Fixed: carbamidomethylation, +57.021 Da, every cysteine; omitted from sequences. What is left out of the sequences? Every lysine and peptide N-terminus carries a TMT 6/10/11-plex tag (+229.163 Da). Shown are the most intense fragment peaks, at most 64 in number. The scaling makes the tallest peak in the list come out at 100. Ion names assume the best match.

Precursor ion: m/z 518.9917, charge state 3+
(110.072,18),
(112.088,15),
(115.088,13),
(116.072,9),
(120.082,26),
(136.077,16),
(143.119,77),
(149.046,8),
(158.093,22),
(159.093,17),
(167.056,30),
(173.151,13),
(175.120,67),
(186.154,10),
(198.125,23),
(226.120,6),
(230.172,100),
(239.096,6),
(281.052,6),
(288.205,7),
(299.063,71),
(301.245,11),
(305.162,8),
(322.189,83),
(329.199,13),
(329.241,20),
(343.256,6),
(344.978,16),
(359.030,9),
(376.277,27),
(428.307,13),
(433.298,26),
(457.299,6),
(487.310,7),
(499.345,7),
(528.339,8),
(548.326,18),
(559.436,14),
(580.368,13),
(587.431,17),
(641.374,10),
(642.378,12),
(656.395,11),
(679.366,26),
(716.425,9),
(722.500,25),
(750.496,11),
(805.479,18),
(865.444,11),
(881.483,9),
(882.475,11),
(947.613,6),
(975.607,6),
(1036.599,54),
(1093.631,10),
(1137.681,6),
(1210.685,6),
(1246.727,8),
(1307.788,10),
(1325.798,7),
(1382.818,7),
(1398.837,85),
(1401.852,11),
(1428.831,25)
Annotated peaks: y1 +K at 376.277, y3 +GF at 580.368, y5 +PQ at 805.479, b1 +K at 587.431, b2 +Y at 750.496, b4 +PQ at 975.607, a1 at 559.436, a2 at 722.500, a4 at 947.613, immonium F at 120.082, immonium Y at 136.077, whole tag at 230.172
Call: KYPQGFK (85%)
Error: -0.4 ppm | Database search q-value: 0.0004 | Protein's organism: Cupriavidus necator | Measured neutral mass: 1553.953 Da | Stretches of unproven order: P3-Q4, G5-F6

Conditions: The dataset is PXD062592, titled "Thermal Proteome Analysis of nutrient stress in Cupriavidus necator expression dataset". The sample analysed here came from Cupriavidus necator H16. Sample details: strain: H16; material: cells. Protease used: trypsin. Source instrument: Q Exactive. Where isotope peaks gave a fragment's charge, it was converted to its singly charged m/z.